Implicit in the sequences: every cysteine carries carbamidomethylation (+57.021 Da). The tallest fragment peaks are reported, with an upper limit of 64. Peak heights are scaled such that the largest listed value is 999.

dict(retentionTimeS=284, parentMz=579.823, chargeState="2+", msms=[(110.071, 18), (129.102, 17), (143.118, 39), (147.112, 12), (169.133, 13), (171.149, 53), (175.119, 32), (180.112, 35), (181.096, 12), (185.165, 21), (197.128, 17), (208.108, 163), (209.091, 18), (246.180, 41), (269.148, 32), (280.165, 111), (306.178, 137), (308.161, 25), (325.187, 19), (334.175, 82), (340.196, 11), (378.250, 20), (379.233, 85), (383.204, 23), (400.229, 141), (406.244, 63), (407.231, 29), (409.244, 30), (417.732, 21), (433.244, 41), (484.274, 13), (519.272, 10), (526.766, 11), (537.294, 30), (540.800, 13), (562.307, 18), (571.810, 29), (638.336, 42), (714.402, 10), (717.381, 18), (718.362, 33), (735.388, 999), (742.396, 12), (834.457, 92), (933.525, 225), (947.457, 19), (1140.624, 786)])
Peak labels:
y1 +R	175.119
y4 +PGA	400.229
y5 +H	537.294
y5++	269.148
y6 +T	638.336
y7 +P	735.388
y8 +V	834.457
y8++	417.732
y9 +V	933.525
b3 +QPV	325.187
y4-NH3	383.204
y7-H2O	717.381
y7-NH3	718.362
b2-H2O	208.108
b2-NH3	209.091
b3-NH3	308.161
b4-H2O	406.244
b4-NH3	407.231
int(PV-CO)	169.133
int(PV)	197.128
H immonium	110.071
Interpretation: QPVVPTHPGAR
ID confidence: 0.99
Calculated monoisotopic mass: 1157.6305 Da
Explained intensity: 55%
Bonds covered: 7 of 10

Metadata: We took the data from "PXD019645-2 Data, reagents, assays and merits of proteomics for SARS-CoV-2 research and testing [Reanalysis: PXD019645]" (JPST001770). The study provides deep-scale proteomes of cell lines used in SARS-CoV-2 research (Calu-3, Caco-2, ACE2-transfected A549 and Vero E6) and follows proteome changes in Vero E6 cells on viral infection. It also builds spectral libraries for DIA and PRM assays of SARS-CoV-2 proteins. Digestion enzyme: trypsin. The instrument used was Orbitrap Fusion Lumos.